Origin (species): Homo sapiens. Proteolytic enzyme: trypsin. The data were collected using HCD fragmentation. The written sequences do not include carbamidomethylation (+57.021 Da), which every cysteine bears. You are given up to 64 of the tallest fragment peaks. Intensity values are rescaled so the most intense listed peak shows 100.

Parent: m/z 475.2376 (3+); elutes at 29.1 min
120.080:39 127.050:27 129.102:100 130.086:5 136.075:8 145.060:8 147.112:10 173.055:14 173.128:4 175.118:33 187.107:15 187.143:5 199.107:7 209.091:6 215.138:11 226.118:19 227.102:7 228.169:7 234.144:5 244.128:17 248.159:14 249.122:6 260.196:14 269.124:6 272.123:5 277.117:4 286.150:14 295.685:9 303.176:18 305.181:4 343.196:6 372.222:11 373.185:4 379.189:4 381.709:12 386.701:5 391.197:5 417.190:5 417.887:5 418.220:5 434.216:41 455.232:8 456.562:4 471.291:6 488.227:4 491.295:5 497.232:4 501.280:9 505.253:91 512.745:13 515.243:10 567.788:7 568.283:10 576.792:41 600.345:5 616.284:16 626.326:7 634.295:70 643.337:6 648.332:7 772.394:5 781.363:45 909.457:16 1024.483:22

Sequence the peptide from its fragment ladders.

The neutral mass calculated from the precursor m/z 475.2376 and charge 3+ is 1422.691 Da.

y ladder, starting at 19.018 for water plus a proton, read from the C-terminus:
y1 175.118: +156.100 = R
y2 303.176: +128.058 = Q
y3 434.216: +131.040 = M
y4 505.253: +71.037 = A
y5 634.295: +129.042 = E
y6 781.363: +147.068 = F
y7 909.457: +128.094 = K
y8 1024.483: +115.026 = D
MH+ exceeds the last y ion by 399.22, corresponding to a gap of unknown composition

b ladder (N-terminus first), start = proton (1.007):
b2 173.055: +172.048 = a gap that may be D + G (this step gives no order)
b3 272.123: +99.068 = V
b5 515.243: +243.120 = a gap that may be D + K, or G + W, or R + S (this step gives no order)
b6 643.337: +128.094 = K

From b 272.123, y 1024.483 and the neutral mass: 128.10 = K

What the steps support is (172.048 Da)VKDKFEAMQR; they leave the rest open.

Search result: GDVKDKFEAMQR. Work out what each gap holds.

172.048 = GD (calculated 172.048)
The whole peptide comes to 1422.693 Da, against 1422.691 measured.

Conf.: 99%
Fragment assignments:
175.118,y(1)
303.176,y(2)
434.216,y(3)
505.253,y(4)
634.295,y(5)
781.363,y(6)
909.457,y(7)
455.232,y(7)++
1024.483,y(8)
512.745,y(8)++
576.792,y(9)++
626.326,y(10)++
417.887,y(10)+++
173.055,b(2)
272.123,b(3)
515.243,b(5)
643.337,b(6)
286.150,y(2)-NH3
417.190,y(3)-NH3
488.227,y(4)-NH3
616.284,y(5)-H2O
567.788,y(9)-H2O++
568.283,y(9)-NH3++
497.232,b(5)-H2O
249.122,b(5)-H2O++
772.394,b(7)-H2O
386.701,b(7)-H2O++
145.060,a(2)
244.128,a(3)
228.169,int. VK
277.117,int. FE
343.196,int. DVK
372.222,int. KDK
391.197,int. DKF
471.291,int. VKDK
120.080,immonium F
418.220,y(10)+++ iso1